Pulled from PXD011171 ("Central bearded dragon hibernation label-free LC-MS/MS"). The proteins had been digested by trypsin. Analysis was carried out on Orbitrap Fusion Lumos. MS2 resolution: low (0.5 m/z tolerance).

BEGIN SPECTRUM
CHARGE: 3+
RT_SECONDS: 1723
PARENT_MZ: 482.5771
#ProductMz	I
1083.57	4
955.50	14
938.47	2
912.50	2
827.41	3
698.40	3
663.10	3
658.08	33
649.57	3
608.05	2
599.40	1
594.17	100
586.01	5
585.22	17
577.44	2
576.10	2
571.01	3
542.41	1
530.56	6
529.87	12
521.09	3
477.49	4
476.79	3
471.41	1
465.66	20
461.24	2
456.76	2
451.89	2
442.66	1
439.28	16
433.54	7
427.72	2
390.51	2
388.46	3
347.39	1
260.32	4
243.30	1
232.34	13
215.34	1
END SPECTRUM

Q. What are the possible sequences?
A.
1. MKQEPVRTEDGR [99%]

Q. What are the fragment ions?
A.
- 465.66: y8(2+)
- 529.87: y9(2+)
- 594.17: y10(2+)
- 658.08: y11(2+)
- 439.28: y11(3+)
- 260.32: b2
- 388.46: b3
- 608.05: b10(2+)
- 521.09: y9-H2O(2+)
- 585.22: y10-H2O(2+)
- 232.34: y2 or a2

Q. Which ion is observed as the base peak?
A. m/z: 594.17 | Ion: y10(2+) | Description: the last 10 residues (QEPVRTEDGR), charge 2+

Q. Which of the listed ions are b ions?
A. b2, b3 and b10.